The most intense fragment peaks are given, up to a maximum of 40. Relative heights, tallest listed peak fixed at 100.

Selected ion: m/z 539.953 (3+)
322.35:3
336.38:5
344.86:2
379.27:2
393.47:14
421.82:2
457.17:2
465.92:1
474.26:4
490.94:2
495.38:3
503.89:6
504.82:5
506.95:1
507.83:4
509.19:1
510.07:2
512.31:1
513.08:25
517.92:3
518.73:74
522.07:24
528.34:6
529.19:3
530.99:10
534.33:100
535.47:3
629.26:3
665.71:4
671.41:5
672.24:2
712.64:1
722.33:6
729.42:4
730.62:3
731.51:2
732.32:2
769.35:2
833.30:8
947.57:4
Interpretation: [TMTpro]-TQHNGM[Oxidation]NNIIR
Match confidence: 99%
PTMs: a TMTpro tag on the N-terminus and oxidation on M6
Explained intensity: 16%
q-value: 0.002
Protein: E3 ubiquitin-protein ligase HUWE1 (HUWE1, Q7Z6Z7)
Taxon: Homo sapiens
Measured neutral mass: 1616.837 Da
Order not shown by the fragments: T1-H3, N7-I10
Assigned peaks:
322.35:3 [none]
336.38:5 [b3++]
344.86:2 [none]
379.27:2 [none]
393.47:14 [b4++]
421.82:2 [b5++]
457.17:2 [none]
465.92:1 [none]
474.26:4 [y8++]
490.94:2 [none]
495.38:3 [b6++]
503.89:6 [none]
504.82:5 [none]
506.95:1 [none]
507.83:4 [none]
509.19:1 [none]
510.07:2 [none]
512.31:1 [none]
513.08:25 [none]
517.92:3 [none]
518.73:74 [none]
522.07:24 [none]
528.34:6 [none]
529.19:3 [none]
530.99:10 [none]
534.33:100 [none]
535.47:3 [none]
629.26:3 [y5]
665.71:4 [none]
671.41:5 [b3]
672.24:2 [b3 isotope]
712.64:1 [none]
722.33:6 [b10++]
729.42:4 [none]
730.62:3 [none]
731.51:2 [none]
732.32:2 [none]
769.35:2 [none]
833.30:8 [y7]
947.57:4 [y8]

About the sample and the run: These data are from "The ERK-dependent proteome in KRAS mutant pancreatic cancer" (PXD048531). The sample material stems from Homo sapiens. Recorded for this sample: material: cultured cells; health: pancreatic ductal adenocarcinoma (KRAS mutant); extract: total peptides (global proteome); multiplexed conditions: SCH772984 1 uM vs vehicle (DMSO), 1 h and 24 h; fraction: 16. The digest was prepared with trypsin. Instrument: Orbitrap Fusion Lumos (fragmentation by CID). Fragment tolerance: 0.5 m/z.